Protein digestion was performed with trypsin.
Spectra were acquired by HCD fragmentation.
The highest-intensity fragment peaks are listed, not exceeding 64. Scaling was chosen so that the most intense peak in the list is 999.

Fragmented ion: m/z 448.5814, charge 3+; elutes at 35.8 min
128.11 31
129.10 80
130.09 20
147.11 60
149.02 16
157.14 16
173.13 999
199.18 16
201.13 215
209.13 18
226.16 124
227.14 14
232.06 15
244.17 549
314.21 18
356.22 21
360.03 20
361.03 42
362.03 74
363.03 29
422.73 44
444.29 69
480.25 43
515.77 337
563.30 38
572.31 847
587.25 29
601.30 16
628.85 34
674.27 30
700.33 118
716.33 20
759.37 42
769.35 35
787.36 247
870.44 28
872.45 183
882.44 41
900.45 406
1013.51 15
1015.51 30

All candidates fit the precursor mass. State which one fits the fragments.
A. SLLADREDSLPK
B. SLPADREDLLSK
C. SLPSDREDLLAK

Best fit: A

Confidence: almost certain, 99%
Marked peaks:
ion	m/z
y1-H2O	129.10
y1-NH3	130.09
y1	147.11
a2	173.13
b2	201.13
y2-H2O	226.16
y2-NH3	227.14
y2	244.17
b3	314.21
y7²⁺	422.73
y4	444.29
y8²⁺	480.25
y9²⁺	515.77
y10-H2O²⁺	563.30
y10²⁺	572.31
y11²⁺	628.85
a8	872.45
b8-H2O	882.44
b8	900.45